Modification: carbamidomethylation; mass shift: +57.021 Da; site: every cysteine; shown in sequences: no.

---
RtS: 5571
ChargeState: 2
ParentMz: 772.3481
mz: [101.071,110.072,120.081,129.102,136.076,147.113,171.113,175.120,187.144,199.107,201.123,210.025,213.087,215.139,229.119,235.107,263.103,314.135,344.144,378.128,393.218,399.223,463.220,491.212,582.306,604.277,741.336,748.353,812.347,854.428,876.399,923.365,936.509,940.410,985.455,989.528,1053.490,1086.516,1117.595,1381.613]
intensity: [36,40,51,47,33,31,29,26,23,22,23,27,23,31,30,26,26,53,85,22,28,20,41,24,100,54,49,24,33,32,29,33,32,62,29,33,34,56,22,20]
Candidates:
1. LDDFIQCCVM[+15.9949]VK (prob. 99%)
Formula: C65H106N16O21S3
Precursor mass error: -4.2 ppm
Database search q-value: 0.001
From protein: EF-hand domain-containing protein (DPMN_069916, A0A9D4BVA5)
Observed mass: 1542.682 Da
Order not shown by the fragments: L1-D2, C7-V9, M10-V11
Annotated peaks: {"b3": 344.144, "y7": 940.410, "immonium F": 120.081, "y1-H2O": 129.102, "a4": 463.220, "immonium Q": 101.071, "y8": 1053.490, "y6": 812.347, "y1": 147.113, "b2": 229.119, "y3": 393.218, "y6-CH4SO": 748.353, "b4": 491.212, "a2": 201.123, "internal DDF": 378.128}

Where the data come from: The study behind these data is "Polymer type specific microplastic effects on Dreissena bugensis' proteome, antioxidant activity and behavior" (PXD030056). Sample: Dreissena rostriformis bugensis. Recorded for this sample: material: digestive gland. Digestion of the proteins employed trypsin. The instrument in this experiment was Q Exactive HF-X.